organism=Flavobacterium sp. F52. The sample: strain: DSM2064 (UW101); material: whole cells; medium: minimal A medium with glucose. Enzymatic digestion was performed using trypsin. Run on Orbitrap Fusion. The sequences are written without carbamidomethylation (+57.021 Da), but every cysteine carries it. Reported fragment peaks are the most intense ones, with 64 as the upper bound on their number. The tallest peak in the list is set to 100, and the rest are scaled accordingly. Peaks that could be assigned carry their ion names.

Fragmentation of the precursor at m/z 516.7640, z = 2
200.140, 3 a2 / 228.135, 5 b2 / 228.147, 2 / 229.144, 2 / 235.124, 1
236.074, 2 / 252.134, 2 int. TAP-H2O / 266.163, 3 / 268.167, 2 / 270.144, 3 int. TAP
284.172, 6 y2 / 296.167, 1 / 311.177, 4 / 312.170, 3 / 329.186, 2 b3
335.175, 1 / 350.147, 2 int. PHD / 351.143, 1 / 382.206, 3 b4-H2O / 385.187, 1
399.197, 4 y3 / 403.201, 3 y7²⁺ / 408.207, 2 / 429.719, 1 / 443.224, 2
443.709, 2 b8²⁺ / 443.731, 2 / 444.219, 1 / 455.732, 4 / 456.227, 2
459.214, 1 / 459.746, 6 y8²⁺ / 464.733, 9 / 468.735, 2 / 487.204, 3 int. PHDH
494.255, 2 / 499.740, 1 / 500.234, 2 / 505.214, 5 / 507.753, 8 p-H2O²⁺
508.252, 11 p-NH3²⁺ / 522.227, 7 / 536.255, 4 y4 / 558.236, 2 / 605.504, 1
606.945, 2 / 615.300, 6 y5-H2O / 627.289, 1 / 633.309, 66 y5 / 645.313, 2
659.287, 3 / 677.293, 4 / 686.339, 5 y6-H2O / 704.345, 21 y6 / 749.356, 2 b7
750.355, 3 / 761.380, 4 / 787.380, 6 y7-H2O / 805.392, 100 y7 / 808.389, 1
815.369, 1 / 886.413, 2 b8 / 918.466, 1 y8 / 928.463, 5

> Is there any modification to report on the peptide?
No, there is none to report.

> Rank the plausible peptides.
1. NITAPHDHK (confidence 99%)

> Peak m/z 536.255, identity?
Ion y4 is the peak at m/z 536.255: the last 4 residues (HDHK), charge 1+.

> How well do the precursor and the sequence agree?
The calculated m/z is 516.7647, so the error is -1.3 ppm.

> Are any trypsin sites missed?
No site was missed.